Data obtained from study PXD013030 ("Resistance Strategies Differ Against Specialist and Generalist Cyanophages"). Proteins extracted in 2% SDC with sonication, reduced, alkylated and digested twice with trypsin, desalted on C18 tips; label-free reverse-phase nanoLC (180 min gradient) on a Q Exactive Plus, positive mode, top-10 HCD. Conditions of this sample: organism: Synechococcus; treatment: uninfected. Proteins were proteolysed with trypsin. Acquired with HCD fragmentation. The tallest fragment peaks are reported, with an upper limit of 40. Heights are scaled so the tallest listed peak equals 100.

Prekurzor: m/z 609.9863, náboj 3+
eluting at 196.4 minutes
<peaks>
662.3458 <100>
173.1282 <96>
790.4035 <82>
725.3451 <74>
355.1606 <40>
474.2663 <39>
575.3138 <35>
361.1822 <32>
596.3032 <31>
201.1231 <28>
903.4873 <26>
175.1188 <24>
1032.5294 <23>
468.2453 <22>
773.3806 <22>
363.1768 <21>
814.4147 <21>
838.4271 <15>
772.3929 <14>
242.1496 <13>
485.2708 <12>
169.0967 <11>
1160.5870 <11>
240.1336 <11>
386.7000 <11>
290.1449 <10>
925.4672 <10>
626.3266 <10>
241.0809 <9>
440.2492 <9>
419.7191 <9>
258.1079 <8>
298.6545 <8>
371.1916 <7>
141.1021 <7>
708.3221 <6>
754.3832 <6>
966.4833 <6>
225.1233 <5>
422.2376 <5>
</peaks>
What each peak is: 175.12 = y1 | 290.14 = y2 | 361.18 = y3 | 474.27 = y4 | 575.31 = y5 | 662.35 = y6 | 790.40 = y7 | 903.49 = y8 | 1032.53 = y9 | 1160.59 = y10 | 814.41 = y15²⁺ | 201.12 = b2 | 440.25 = b5 | 925.47 = b9 | 772.39 = y7-H2O | 773.38 = y7-NH3 | 386.70 = y7-H2O²⁺ | 422.24 = b5-H2O | 173.13 = a2 | 141.10 = internal-PA-CO | 169.10 = internal-PA | 240.13 = internal-PAA | 242.15 = internal-LQ | 258.11 = internal-QE | 355.16 = internal-PAAD | 371.19 = internal-LQE | 468.25 = internal-PAADL | 596.30 = internal-PAADLQ
Putative peptide: SLPAADLQELQSTLADR - 99%
Monoisotopic mass: 1826.9374 Da; Precursor error: -0.2 ppm; Bonds covered: 12 of 16; Measured neutral mass: 1826.937 Da